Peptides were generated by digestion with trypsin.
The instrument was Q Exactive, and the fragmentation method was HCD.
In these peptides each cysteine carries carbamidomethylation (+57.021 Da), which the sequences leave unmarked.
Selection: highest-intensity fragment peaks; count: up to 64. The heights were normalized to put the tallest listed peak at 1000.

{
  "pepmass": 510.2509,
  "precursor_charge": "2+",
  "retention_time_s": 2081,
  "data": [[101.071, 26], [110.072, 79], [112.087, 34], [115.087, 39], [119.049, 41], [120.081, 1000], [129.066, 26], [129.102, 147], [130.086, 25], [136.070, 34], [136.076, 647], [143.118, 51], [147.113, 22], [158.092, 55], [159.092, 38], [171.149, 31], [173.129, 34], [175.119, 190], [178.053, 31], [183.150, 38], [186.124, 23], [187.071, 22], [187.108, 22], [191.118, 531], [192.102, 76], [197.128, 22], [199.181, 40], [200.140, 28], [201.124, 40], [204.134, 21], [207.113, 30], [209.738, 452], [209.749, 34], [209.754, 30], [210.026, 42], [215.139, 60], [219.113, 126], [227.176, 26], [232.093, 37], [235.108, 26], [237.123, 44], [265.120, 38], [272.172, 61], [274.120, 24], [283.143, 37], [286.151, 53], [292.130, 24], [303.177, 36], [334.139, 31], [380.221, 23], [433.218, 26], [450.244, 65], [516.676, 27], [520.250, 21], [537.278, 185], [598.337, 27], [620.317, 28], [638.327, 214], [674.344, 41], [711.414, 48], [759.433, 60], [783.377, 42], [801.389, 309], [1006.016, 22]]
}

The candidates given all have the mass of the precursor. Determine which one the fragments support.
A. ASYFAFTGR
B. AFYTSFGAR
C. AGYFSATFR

B (AFYTSFGAR). Matched b and y ions per candidate: 1 for A, 7 for B and 3 for C.

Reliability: 0.99
What each peak is: 101.071 internal GA-28, 112.087 imm(R-17), 120.081 imm(F), 129.066 internal GA, 136.076 imm(Y), 158.092 y1-17, 175.119 y1, 191.118 a2, 207.113 internal SF-28, 219.113 b2, 235.108 internal SF, 237.123 internal YT-28, 265.120 internal YT, 274.120 internal SFG-18, 286.151 y3-17, 292.130 internal SFG, 303.177 y3, 433.218 y4-17, 450.244 y4, 520.250 y5-17, 537.278 y5, 620.317 y6-18, 638.327 y6, 783.377 y7-18, 801.389 y7